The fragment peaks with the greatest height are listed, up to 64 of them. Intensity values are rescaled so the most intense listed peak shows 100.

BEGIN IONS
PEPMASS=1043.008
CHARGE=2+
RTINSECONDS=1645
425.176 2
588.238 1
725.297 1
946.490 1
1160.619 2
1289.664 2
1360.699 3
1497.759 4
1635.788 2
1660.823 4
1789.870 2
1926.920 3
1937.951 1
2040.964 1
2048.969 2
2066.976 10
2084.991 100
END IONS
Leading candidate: GTHEYHAETIKNVREATE
Reliability: secure, 99%
Mods: none
Molecular formula: C88H137N27O32
Matched intensity: 90%
Matched peaks:
y(8) 946.490
y(10) 1160.619
y(11) 1289.664
y(12) 1360.699
y(13) 1497.759
y(14) 1660.823
y(15) 1789.870
y(16) 1926.920
b(4) 425.176
b(5) 588.238
b(6) 725.297
b(17) 1937.951
p 2084.991

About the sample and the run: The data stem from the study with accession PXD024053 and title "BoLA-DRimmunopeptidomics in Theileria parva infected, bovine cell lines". Sampled organism(s): Bos taurus. No protease digestion was performed before the peptides were measured.